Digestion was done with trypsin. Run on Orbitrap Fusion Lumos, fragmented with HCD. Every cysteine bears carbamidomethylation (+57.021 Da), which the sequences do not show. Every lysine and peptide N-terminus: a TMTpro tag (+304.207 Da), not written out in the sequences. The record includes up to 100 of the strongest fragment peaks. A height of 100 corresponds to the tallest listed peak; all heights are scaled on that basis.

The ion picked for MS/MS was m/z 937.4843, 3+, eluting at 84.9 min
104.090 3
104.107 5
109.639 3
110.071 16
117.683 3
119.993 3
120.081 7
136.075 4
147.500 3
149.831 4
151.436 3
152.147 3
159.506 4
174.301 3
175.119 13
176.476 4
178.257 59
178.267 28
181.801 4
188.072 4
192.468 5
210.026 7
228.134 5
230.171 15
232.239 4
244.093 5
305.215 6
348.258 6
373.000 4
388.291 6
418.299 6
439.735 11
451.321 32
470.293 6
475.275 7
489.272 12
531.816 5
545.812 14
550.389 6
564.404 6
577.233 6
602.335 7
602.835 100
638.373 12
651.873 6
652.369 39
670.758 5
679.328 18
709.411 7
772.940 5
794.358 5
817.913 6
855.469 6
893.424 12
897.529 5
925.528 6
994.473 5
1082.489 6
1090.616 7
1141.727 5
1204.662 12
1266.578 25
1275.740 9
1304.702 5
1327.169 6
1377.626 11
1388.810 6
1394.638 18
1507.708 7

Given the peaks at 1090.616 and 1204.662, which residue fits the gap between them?
The difference is 114.046, which corresponds to asparagine (N), residue mass 114.043.

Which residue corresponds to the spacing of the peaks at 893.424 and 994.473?
It works out to 101.049, which fits threonine (T) (residue mass 101.048).

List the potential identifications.
RSSNEVLNVIQGNTTVDELMMR, probability 0.99

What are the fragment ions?
175.119  y1
228.134  internal-LN
244.093  internal-NE
305.215  intact tag
439.735  b5²⁺
489.272  b6²⁺
545.812  b7²⁺
602.835  b8²⁺
652.369  b9²⁺
679.328  y5
772.940  b11²⁺
794.358  y6
893.424  y7
994.473  y8
1090.616  b7
1204.662  b8
1266.578  y11
1377.626  y12-NH3
1394.638  y12